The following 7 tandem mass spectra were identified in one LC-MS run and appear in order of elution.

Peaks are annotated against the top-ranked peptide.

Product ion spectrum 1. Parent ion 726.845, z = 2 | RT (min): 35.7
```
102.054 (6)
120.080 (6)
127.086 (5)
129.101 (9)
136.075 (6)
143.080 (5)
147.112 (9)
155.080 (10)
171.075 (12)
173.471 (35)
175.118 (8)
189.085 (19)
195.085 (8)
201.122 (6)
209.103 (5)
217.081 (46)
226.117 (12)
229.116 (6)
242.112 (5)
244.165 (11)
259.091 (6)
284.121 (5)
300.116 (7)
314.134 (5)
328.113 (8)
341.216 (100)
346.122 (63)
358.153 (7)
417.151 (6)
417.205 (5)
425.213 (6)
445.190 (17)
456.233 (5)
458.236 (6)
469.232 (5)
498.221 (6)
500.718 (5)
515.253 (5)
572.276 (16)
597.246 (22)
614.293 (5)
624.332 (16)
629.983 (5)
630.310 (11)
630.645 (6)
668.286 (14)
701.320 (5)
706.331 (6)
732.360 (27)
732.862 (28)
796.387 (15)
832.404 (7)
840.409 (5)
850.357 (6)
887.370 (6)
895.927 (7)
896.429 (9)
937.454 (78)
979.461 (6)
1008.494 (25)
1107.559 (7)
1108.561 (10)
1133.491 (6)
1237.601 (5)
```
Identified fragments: [(102.054, "imm. E"), (129.101, "y1-H2O"), (147.112, "y1"), (189.085, "a2"), (201.122, "internal-EV-CO"), (217.081, "b2"), (229.116, "internal-EV"), (244.165, "y2"), (259.091, "internal-EE"), (284.121, "internal-PAD"), (314.134, "internal-PSE"), (328.113, "b3-H2O"), (341.216, "y3"), (346.122, "b3"), (445.190, "b4"), (469.232, "y9++"), (498.221, "b5-H2O"), (597.246, "internal-PSEPAD"), (624.332, "y6"), (840.409, "y8"), (937.454, "y9"), (1008.494, "y10"), (1107.559, "y11")]
Best match: SEEVAPSEPADPPK (very strong, 99%)
Intensity explained: 57% | Backbone bonds with an ion: 9 of 13

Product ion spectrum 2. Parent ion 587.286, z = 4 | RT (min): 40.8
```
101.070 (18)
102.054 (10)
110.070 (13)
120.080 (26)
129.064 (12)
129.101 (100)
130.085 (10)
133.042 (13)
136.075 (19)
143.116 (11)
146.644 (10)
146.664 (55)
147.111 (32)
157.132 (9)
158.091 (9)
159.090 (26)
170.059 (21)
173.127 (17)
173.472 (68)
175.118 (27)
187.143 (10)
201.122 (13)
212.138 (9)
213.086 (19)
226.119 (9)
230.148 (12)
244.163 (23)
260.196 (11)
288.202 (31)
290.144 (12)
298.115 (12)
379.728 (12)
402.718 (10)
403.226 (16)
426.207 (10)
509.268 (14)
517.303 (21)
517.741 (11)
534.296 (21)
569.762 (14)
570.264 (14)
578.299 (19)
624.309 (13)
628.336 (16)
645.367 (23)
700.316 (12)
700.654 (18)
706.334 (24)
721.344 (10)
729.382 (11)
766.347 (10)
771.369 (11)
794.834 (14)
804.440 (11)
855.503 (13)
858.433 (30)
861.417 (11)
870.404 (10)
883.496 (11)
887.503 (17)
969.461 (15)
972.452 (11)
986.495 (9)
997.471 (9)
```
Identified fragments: [(101.070, "imm. Q"), (102.054, "imm. E"), (110.070, "imm. H"), (136.075, "imm. Y"), (158.091, "y1-NH3"), (175.118, "y1"), (212.138, "b2-H2O"), (230.148, "b2"), (290.144, "y2"), (379.728, "y6++"), (517.303, "y4"), (628.336, "y5-NH3"), (645.367, "y5"), (706.334, "y17+++"), (794.834, "b13++"), (887.503, "y7")]
Best match: TKEEQYDHLDEAEIQKVDR (strong, 90%)
Intensity explained: 23% | Backbone bonds with an ion: 7 of 18 | Protein match: Heat shock 70 kDa 4-like protein (ROHU_014420, A0A498NTF6) | Residues: 721-739

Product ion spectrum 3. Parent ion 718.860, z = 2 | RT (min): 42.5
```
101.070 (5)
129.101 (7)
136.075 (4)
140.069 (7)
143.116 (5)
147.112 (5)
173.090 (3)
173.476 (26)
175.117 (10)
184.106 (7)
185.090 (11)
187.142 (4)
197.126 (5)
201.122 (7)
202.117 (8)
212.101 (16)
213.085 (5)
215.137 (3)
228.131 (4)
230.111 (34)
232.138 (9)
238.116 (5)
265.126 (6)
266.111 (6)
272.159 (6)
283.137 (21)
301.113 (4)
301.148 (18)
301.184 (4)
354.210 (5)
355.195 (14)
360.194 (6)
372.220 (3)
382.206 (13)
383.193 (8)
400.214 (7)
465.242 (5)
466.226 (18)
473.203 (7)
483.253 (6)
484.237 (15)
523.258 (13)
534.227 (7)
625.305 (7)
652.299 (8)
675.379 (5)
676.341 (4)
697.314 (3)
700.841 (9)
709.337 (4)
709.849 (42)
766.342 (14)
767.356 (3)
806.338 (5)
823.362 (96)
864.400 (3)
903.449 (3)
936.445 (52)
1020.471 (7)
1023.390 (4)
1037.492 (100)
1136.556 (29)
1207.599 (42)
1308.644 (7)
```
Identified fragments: [(101.070, "a1"), (136.075, "imm. Y"), (173.090, "internal-TA"), (175.117, "y1"), (187.142, "internal-TL-CO"), (197.126, "internal-TL-H2O"), (201.122, "internal-VT"), (202.117, "a2"), (212.101, "b2-H2O"), (213.085, "b2-NH3"), (215.137, "internal-TL"), (230.111, "b2"), (232.138, "y2"), (272.159, "internal-TAV"), (283.137, "b3-H2O"), (301.113, "internal-GNE"), (301.148, "b3"), (360.194, "y3"), (372.220, "a4"), (382.206, "b4-H2O"), (383.193, "b4-NH3"), (400.214, "b4"), (483.253, "b5-H2O"), (484.237, "b5-NH3"), (523.258, "y4"), (652.299, "y5"), (709.849, "parent-H2O++"), (766.342, "y6"), (806.338, "y7-NH3"), (823.362, "y7"), (936.445, "y8"), (1020.471, "y9-NH3"), (1037.492, "y9"), (1136.556, "y10"), (1207.599, "y11"), (1308.644, "y12")]
Best match: QTAVTLGNEYQGR (very strong, 99%)
Intensity explained: 77% | Backbone bonds with an ion: 12 of 12

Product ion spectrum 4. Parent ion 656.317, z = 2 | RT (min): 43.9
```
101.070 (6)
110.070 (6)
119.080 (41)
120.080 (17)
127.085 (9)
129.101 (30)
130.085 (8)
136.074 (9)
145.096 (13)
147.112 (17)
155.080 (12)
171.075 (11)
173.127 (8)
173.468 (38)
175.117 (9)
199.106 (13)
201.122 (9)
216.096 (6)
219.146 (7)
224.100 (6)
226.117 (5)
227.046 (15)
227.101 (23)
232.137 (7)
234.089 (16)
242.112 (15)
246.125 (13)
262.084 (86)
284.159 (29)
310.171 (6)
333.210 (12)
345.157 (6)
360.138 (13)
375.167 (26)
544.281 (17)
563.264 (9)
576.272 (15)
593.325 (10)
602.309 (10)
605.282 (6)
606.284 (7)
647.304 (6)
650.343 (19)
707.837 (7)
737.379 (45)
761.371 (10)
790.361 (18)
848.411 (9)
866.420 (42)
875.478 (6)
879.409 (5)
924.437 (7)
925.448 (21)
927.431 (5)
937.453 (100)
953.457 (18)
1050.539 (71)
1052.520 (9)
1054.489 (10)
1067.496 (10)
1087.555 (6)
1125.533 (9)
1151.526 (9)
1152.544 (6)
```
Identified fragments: [(127.085, "internal-GP-CO"), (129.101, "y1-H2O"), (130.085, "y1-NH3"), (136.074, "imm. Y"), (147.112, "y1"), (155.080, "internal-GP"), (224.100, "internal-SGP-H2O"), (234.089, "a2"), (242.112, "internal-SGP"), (262.084, "b2"), (333.210, "y3"), (345.157, "internal-C(cam)LA"), (375.167, "b3"), (593.325, "y5"), (647.304, "parent-H2O++"), (650.343, "y6"), (737.379, "y7"), (848.411, "y8-H2O"), (866.420, "y8"), (937.453, "y9"), (1050.539, "y10")]
Best match: TC(cam)LAESGPYSVK (very strong, 99%)
Intensity explained: 52% | Backbone bonds with an ion: 8 of 11 | Protein match: Uncharacterized protein (ROHU_010637, A0A498LUS7) | Residues: 131-142

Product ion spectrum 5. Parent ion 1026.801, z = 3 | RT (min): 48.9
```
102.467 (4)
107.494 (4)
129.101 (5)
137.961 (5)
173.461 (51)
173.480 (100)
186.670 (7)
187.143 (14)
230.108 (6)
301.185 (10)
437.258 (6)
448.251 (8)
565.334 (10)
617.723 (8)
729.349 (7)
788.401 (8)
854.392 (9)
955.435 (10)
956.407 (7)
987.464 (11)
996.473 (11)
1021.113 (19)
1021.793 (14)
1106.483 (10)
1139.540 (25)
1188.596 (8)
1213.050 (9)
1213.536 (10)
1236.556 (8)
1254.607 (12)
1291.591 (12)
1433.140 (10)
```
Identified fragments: [(129.101, "y1-H2O"), (187.143, "a2"), (301.185, "y3"), (448.251, "y4"), (854.392, "b9"), (1021.113, "parent-NH3+++"), (1106.483, "b11"), (1139.540, "y10"), (1236.556, "y11-NH3"), (1291.591, "b13")]
Best match: TLSAGSHAEHDGKPYC(cam)NNPC(cam)YSALFGPK (strong, 90%)
Intensity explained: 27% | Backbone bonds with an ion: 6 of 27

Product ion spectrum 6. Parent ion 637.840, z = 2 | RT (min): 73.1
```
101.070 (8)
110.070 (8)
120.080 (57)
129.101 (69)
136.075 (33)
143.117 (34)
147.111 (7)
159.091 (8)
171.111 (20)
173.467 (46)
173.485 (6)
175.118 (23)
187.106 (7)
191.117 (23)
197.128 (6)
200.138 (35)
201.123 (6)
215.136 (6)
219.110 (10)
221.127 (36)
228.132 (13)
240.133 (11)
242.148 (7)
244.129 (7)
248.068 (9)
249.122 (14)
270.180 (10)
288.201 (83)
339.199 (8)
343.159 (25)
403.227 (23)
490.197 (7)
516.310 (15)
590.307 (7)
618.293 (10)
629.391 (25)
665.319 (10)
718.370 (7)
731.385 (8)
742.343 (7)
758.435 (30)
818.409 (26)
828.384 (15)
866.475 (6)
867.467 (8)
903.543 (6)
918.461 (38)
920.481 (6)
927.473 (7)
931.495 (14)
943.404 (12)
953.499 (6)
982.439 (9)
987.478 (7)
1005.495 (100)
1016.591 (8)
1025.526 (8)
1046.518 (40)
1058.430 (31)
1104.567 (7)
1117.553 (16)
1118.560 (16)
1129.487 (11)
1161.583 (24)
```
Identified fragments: [(143.117, "a2"), (171.111, "b2"), (175.118, "y1"), (244.129, "internal-GVS"), (270.180, "b3"), (288.201, "y2"), (339.199, "b4-H2O"), (403.227, "y3"), (516.310, "y4"), (629.391, "y5"), (758.435, "y6"), (918.461, "y7"), (987.478, "b9"), (1005.495, "y8"), (1104.567, "y9"), (1161.583, "y10")]
Best match: LGVSC(cam)ELIDLR (very strong, 99%)
Intensity explained: 38% | Backbone bonds with an ion: 10 of 10 | Protein match: 2-oxoisovalerate dehydrogenase subunit beta, mitochondrial (ROHU_027887, A0A498ME07) | Residues: 294-304
Probable second peptide in the scan: FADDYFDDIR [z=2] - b2 219.110, y5 665.319, y6 828.384, y7 943.404, y8 1058.430

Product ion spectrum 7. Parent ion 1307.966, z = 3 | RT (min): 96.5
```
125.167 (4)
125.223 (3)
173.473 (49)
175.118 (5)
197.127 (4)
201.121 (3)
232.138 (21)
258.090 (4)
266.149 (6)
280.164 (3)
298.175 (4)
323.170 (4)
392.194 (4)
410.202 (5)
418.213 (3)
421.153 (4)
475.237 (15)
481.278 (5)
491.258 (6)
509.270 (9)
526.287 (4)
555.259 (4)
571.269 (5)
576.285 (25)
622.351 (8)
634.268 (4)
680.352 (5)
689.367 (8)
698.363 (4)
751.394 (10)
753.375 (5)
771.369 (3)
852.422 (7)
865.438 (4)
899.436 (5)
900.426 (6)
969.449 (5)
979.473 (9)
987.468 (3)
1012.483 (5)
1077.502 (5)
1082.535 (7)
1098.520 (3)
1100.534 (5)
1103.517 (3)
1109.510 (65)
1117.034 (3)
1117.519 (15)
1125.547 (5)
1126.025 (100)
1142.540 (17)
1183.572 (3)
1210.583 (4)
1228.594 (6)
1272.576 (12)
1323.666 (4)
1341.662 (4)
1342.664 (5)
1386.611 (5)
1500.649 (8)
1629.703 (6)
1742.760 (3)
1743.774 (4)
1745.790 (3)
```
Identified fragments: [(175.118, "y1"), (197.127, "internal-PV"), (201.121, "b2"), (232.138, "y2"), (258.090, "internal-PC(cam)"), (266.149, "internal-PPA"), (280.164, "internal-PVT-H2O"), (298.175, "internal-PVT"), (323.170, "internal-PPAG"), (410.202, "internal-PPAGS"), (418.213, "y3"), (421.153, "internal-YPC(cam)"), (475.237, "y4"), (509.270, "internal-PPAGSV"), (526.287, "b5"), (555.259, "y9++"), (571.269, "internal-PVTASD"), (576.285, "y5"), (680.352, "b7-H2O"), (689.367, "y6"), (698.363, "b7"), (852.422, "y7"), (900.426, "b9"), (969.449, "b10-H2O"), (987.468, "b10"), (1077.502, "y19++"), (1082.535, "b11-H2O"), (1100.534, "b11"), (1109.510, "y9"), (1117.034, "y20-H2O++"), (1117.519, "y20-NH3++"), (1126.025, "y20++"), (1210.583, "b12-H2O"), (1228.594, "b12"), (1272.576, "y10"), (1323.666, "b13-H2O"), (1341.662, "b13"), (1342.664, "b13 M+1"), (1386.611, "y11"), (1500.649, "y12"), (1629.703, "y13"), (1742.760, "y14"), (1743.774, "y14 M+1")]
Best match: LSEPVTASDSIQLGC(cam)IPPAGSVLENNYPC(cam)YITGWGR (very strong, 98%)
Intensity explained: 73% | Backbone bonds with an ion: 23 of 35

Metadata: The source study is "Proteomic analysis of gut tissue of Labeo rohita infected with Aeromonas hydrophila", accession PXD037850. Taxonomy: Labeo rohita. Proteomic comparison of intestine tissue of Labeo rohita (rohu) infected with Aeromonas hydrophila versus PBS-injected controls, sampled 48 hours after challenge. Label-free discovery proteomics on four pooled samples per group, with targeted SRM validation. Conditions of this sample: material: intestine tissue; treatment: vehicle (PBS injection); time: 48 hours post infection. Enzymatic digestion was performed using trypsin. The instrument was Orbitrap Fusion, and the fragmentation method was HCD.